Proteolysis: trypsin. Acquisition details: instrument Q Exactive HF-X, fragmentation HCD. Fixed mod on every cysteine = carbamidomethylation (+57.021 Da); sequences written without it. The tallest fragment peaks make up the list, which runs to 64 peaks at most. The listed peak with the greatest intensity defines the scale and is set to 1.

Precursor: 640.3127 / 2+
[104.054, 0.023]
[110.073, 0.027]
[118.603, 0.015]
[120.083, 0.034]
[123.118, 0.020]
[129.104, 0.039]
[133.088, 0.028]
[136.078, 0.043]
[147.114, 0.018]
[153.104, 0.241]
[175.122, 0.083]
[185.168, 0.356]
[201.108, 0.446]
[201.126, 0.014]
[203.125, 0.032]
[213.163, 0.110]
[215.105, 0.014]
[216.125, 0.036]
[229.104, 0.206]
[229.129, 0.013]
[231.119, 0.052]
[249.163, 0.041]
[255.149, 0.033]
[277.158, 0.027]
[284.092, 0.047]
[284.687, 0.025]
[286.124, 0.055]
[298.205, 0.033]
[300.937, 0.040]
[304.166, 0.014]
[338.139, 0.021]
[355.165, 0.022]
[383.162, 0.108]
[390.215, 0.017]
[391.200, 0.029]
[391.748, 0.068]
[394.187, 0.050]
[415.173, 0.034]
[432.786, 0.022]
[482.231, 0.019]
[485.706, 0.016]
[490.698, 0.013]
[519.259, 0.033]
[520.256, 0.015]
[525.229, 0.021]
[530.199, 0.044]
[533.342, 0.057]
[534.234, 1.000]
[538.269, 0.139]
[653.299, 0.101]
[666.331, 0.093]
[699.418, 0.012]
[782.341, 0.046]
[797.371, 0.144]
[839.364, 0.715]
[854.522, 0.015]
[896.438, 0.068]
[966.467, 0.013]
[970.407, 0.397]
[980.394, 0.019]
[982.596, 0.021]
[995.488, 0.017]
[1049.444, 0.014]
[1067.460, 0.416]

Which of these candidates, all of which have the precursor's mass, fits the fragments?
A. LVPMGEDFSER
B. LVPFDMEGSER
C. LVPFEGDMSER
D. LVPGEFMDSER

Answer A: LVPMGEDFSER. Count the b and y ions that match: 12 for A, 8 for B, 8 for C and 8 for D.

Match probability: 0.99
Labelled peaks:
104.054: immonium M
120.083: immonium F
175.122: y1
185.168: a2
201.108: int PM-CO
213.163: b2
229.104: int PM
286.124: int PMG
304.166: y2
383.162: y6-NH3 2+
391.200: y3
415.173: int PMGE
485.706: y8 2+
520.256: y4-H2O
525.229: y9-H2O 2+
530.199: int PMGED
534.234: y9 2+
538.269: y4
653.299: y5
782.341: y6
839.364: y7
970.407: y8
1049.444: y9-H2O
1067.460: y9